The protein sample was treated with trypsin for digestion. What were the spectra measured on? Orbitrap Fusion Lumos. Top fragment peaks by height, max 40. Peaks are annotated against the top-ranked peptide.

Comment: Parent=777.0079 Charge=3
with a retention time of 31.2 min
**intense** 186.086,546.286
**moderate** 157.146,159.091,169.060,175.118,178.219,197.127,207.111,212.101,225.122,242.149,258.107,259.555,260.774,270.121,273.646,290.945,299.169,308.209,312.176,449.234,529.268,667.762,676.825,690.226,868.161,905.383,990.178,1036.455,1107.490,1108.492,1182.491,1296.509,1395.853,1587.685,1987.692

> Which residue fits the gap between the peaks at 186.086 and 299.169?
Peak-to-peak difference 113.083; matches leucine or isoleucine (L/I), residue mass 113.084.

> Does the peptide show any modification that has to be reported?
No modification to report.

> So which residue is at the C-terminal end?
Arginine, written R.

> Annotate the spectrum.
y1 +R	175.118
y2 +H	312.176
y3 +H	449.234
y3++	225.122
y4 +P	546.286
y4++	273.646
y7 +DED	905.383
y10 +DFE	1296.509
y12 +YK	1587.685
b2 +GQ	186.086
b3 +L	299.169
y4-NH3	529.268
b2-NH3	169.060
QL internal	242.149
QE internal	258.107
immonium W	159.091

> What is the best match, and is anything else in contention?
GQLQEWYKDFEDEDPHHR, 99%